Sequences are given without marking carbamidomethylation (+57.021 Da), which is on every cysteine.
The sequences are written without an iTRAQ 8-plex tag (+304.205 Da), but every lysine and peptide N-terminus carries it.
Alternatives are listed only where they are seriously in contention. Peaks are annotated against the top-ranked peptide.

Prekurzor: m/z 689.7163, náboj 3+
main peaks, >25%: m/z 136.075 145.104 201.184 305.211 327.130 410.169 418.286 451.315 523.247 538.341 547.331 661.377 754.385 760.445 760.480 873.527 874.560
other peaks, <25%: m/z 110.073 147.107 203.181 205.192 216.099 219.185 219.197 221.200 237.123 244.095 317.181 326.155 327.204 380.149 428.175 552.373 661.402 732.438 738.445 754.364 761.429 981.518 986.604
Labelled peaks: 305.21: whole tag, 327.20: internal NVL, 418.29: b_1, 451.32: y_1, 547.33: b_2, 552.37: y_2, 661.38: b_3, 738.45: y_4, 760.45: b_4, 873.53: b_5, 981.52: y_6, 986.60: b_6
Top candidate: LENVLIVNEADTK isolated at M+1 (0.75) / LENVLIVN(deam)EADTK (0.15)
Protein match: Xaa-Pro aminopeptidase P (Ahy_B05g079414, A0A444Z9S5) | Protein positions: 598-610 | Taxon: Arachis hypogaea | Observed mass: 2066.127 Da (M+1 peak)

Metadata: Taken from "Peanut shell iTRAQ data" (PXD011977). Taxonomy: Arachis hypogaea. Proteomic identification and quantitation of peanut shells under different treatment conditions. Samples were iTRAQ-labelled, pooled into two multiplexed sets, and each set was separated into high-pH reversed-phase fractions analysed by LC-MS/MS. Conditions of this sample: run type: fraction series; material: shell; extract: high-pH reversed-phase peptide fraction; itraq channels: mixed treatment conditions. Protease: trypsin. The experiment used TripleTOF 5600 as its mass spectrometer.